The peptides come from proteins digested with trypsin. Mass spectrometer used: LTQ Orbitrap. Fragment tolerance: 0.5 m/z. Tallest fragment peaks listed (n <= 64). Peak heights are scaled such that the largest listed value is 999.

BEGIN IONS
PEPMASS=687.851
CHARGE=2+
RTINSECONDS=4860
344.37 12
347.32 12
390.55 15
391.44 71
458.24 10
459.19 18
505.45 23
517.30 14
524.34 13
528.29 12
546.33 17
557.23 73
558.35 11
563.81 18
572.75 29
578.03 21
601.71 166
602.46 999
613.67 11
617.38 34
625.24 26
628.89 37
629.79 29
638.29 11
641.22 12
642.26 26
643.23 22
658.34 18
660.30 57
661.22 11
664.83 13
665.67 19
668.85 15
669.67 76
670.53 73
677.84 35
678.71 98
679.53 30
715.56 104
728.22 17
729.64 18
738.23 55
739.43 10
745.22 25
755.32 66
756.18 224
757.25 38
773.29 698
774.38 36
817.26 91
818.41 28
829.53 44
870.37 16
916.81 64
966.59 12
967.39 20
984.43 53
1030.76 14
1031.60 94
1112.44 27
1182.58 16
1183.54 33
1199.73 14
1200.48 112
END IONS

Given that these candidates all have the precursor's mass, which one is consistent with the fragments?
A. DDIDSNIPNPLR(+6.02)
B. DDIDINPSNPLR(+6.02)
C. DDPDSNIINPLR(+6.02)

Selected: A, DDIDSNIPNPLR(+6.02).

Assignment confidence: 0.99
Labelled peaks:
391.44 → y3
505.45 → y4
602.46 → y5
642.26 → b6-H2O
660.30 → b6
661.22 → b6 isotope
678.71 → precursor-H2O++
715.56 → y6
755.32 → b7-H2O
773.29 → b7
774.38 → b7 isotope
829.53 → y7
967.39 → b9-NH3
984.43 → b9
1031.60 → y9